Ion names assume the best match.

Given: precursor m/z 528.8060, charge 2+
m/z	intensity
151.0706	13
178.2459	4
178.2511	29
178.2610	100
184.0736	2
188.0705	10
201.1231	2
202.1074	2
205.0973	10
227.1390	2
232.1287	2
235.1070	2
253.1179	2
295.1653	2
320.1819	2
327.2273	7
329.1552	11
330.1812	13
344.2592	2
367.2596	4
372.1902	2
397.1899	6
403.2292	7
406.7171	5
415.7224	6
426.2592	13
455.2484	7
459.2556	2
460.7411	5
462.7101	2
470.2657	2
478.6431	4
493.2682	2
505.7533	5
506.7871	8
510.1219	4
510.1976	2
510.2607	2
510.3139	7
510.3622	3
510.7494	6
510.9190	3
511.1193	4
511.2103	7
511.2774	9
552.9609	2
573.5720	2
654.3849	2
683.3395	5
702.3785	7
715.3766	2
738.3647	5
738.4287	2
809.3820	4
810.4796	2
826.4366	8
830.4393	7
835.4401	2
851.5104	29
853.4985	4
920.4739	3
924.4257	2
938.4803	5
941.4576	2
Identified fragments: 403.2292 is y3, 702.3785 is y6, 830.4393 is y7, 415.7224 is y7^2, 470.2657 is b4, 654.3849 is b6, 810.4796 is b7, 406.7171 is y7-H2O^2
Best hit: LLQDAIREV
Conf.: probable, 90%
Formula: C46H81N13O15; Bonds covered: 5 of 8; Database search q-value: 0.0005; Species: Homo sapiens; Residues the ladder does not order: A5-I6, E8-V9

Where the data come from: Sample organism: Homo sapiens. Data were acquired on peptides that had not been treated with a protease. Data were collected with CID fragmentation on Orbitrap Fusion Lumos.